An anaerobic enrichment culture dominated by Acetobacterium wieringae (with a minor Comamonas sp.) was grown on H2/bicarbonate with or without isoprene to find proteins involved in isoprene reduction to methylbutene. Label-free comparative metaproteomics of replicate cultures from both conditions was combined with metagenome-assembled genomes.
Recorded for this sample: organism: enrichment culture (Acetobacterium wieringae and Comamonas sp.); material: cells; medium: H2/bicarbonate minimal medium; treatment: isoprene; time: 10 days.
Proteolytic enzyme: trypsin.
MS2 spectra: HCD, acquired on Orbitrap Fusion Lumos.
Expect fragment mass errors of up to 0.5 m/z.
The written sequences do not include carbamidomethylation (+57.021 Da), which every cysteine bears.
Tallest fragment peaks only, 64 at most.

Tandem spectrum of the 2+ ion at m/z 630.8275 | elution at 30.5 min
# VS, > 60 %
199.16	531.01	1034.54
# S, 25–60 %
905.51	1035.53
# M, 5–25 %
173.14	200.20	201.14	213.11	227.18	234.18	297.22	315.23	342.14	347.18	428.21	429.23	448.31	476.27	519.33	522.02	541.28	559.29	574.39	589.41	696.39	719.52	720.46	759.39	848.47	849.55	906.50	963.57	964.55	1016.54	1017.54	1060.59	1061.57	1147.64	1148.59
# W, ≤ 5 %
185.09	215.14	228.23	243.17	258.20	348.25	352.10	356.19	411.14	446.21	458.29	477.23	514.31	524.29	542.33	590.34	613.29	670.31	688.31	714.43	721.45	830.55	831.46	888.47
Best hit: LIEGQMLEAEK (secure)
Modifications: none | Formula: C54H93N13O19S | Precursor mass error: -2.1 ppm | Explained intensity: 60% | Bond coverage: 8 of 10 | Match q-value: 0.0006 | Residues the ladder does not order: A9-K11
Identified fragments: a2 (199.16); b2 (227.18); y2-H2O (258.20); y3 (347.18); b3 (356.19); y4-H2O (458.29); y4 (476.27); y4 M+1 (477.23); b5-NH3 (524.29); b5 (541.28); y10(2+) (574.39); y5 (589.41); y5 M+1 (590.34); y6 (720.46); y6 M+1 (721.45); y7-H2O (830.55); y7-NH3 (831.46); y7 (848.47); y7 M+1 (849.55); y8-NH3 (888.47); y8 (905.51); y8 M+1 (906.50); y9-H2O (1016.54); y9 (1034.54); y9 M+1 (1035.53); y10 (1147.64); y10 M+1 (1148.59)